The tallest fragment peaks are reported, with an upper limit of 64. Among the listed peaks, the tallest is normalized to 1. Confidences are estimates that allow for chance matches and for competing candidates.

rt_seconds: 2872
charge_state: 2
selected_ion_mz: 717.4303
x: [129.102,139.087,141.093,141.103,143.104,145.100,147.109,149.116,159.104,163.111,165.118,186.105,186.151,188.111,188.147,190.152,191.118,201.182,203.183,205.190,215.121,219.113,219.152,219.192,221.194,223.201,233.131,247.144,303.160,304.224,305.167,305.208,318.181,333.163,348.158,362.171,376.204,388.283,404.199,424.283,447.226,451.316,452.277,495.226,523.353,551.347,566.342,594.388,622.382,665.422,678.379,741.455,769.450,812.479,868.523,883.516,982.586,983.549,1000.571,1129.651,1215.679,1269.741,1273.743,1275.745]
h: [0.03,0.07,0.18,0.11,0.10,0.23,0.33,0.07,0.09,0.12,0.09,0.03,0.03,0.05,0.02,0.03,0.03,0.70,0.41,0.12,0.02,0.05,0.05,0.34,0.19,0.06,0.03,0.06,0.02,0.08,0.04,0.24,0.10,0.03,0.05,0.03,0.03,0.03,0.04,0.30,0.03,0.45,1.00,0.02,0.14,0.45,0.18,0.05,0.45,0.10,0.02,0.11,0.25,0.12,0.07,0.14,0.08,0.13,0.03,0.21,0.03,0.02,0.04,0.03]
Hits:
1. (+304.21)-FVGFLDK(+304.21) (confidence 80%)
Neutral mass: 1432.846 Da
Fragment annotation:
451.316  y_1 +K(+304.21)
566.342  y_2 +D
883.516  y_5 +GFL
982.586  y_6 +V
452.277  b_1 +(+304.21)-F
551.347  b_2 +V
868.523  b_5 +GFL
983.549  b_6 +D
424.283  a_1
523.353  a_2
318.181  GFL internal

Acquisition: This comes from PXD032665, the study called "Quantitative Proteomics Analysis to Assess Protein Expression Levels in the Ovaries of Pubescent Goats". The sample was sourced from Capra hircus. The sample was digested using trypsin. MS used: Q Exactive HF.